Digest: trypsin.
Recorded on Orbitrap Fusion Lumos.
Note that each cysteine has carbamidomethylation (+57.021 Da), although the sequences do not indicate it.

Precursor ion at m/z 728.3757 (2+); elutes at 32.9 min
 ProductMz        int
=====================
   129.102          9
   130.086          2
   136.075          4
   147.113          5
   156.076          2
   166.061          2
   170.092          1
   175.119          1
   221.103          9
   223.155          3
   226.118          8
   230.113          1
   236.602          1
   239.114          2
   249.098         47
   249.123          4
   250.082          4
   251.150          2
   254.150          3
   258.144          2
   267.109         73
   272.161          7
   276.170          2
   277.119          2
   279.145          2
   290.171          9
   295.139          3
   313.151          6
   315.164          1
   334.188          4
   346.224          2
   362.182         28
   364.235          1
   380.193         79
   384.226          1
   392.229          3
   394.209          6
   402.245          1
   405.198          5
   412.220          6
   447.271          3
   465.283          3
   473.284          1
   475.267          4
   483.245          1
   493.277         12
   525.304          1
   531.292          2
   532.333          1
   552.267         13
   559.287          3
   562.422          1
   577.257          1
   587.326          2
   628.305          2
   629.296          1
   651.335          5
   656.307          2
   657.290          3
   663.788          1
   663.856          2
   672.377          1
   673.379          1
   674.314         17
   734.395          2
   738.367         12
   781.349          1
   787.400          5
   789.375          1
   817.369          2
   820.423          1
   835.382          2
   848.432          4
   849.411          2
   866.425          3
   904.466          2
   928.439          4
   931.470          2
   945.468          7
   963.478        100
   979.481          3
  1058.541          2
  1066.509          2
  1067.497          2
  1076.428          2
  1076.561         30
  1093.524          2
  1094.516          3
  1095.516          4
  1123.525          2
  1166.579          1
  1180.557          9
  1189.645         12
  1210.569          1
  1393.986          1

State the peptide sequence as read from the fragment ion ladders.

A precursor at m/z 728.3757 with charge 2+ means a neutral mass of 1454.737 Da.

Take water plus a proton (19.018) as the start and read the y series from the C-terminus:
y1 147.113: +128.095 = K
y2 290.171: +143.058 = E(+14.02)
y3 405.198: +115.027 = D
y4 552.267: +147.069 = F
y5 651.335: +99.068 = V
y6 738.367: +87.032 = S
y7 866.425: +128.058 = Q
y8 963.478: +97.053 = P
y9 1076.561: +113.083 = L/I
y10 1189.645: +113.084 = L/I
From the final y ion to the full peptide (MH+): 266.10 = a gap (could be E + H, in either order)

b ions: N-terminus first, starting mass one proton (1.007):
b2 267.109: +266.102 = a gap (could be E + H, in either order)
b3 380.193: +113.084 = L/I
b4 493.277: +113.084 = L/I
b? 1166.579: +673.302 = a gap, not read here
Interval from the last b ion to the full peptide (MH+ less H2O): 271.15 = a gap, not read here

From these steps alone: [266.102 Da]LLPQSVFDE(me)K. Leu and Ile weigh the same, so both are written L.

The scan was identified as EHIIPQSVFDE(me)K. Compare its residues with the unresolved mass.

The gap of 266.102 is EH, calculated 266.102.
Peptide mass: 1454.741 Da (calculated).

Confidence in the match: 90%
Marked peaks: 129.102 [y1-H2O], 130.086 [y1-NH3], 147.113 [y1], 223.155 [internal-HI-CO], 226.118 [internal-PQ], 239.114 [a2], 249.098 [b2-H2O], 251.150 [internal-HI], 267.109 [b2], 272.161 [y2-H2O], 290.171 [y2], 295.139 [internal-PQS-H2O], 313.151 [internal-PQS], 315.164 [internal-QSV], 362.182 [b3-H2O], 364.235 [internal-HII], 380.193 [b3], 394.209 [b7-H2O++], 405.198 [y3], 412.220 [internal-PQSV], 465.283 [a4], 475.267 [b4-H2O], 493.277 [b4], 552.267 [y4], 559.287 [internal-PQSVF], 651.335 [y5], 663.856 [y11++], 674.314 [internal-PQSVFD], 738.367 [y6], 866.425 [y7], 945.468 [y8-H2O], 963.478 [y8], 1076.561 [y9], 1166.579 [b10], 1189.645 [y10]